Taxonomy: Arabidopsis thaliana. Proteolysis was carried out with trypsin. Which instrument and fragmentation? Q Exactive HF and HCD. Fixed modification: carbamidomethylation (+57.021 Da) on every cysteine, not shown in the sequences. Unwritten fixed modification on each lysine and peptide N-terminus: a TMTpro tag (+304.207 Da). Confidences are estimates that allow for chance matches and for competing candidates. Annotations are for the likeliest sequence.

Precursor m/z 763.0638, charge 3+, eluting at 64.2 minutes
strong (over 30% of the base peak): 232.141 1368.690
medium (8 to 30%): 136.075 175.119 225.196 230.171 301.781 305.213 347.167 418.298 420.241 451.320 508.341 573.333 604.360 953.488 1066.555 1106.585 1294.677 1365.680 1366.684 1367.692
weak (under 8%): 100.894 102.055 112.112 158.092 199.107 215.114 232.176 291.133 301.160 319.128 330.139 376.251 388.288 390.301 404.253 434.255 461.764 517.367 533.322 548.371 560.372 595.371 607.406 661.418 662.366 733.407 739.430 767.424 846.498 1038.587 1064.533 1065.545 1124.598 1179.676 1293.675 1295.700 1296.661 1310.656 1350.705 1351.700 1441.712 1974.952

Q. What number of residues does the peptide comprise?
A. It has 15 residues.

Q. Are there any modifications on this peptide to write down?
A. No modification to report.

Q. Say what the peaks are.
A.
E immonium: 102.055
y1-NH3: 158.092
y1: 175.119
tag ion: 305.213
b1: 376.251
y4 2+: 404.253
y5 2+: 461.764
b3: 604.360
b4: 733.407
b5: 846.498
y7-H2O: 1106.585
y7: 1124.598
y9: 1310.656
b10: 1365.680
b10 13C: 1366.684
b10 13C2: 1367.692
y10: 1441.712

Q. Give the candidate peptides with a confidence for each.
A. AVEELMGESDDAKER, 99%